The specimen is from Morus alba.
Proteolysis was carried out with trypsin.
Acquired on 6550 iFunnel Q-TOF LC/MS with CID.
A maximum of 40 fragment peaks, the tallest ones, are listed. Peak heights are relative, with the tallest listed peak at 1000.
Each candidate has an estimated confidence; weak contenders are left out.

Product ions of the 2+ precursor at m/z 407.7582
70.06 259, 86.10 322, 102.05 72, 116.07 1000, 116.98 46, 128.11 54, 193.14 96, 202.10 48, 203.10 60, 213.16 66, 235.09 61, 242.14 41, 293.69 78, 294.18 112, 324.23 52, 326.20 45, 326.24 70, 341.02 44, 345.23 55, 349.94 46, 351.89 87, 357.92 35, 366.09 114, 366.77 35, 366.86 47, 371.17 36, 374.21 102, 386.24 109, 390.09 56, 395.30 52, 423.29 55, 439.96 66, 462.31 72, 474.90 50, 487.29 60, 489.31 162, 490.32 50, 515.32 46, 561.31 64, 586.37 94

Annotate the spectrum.
116.07 is y1+ +P; 326.20 is y3+ +PI; 213.16 is b2+ +IV; 326.24 is b3+ +I; 489.31 is b4+ +Y; 586.37 is b5+ +P; 374.21 is internal IYP; 487.29 is internal IYPI; 70.06 is imm. P; 86.10 is imm. L/I

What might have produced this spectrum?
IVIYPIP - very likely, 95%

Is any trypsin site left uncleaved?
Missed cleavages: none.

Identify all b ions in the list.
b2, b3, b4 and b5.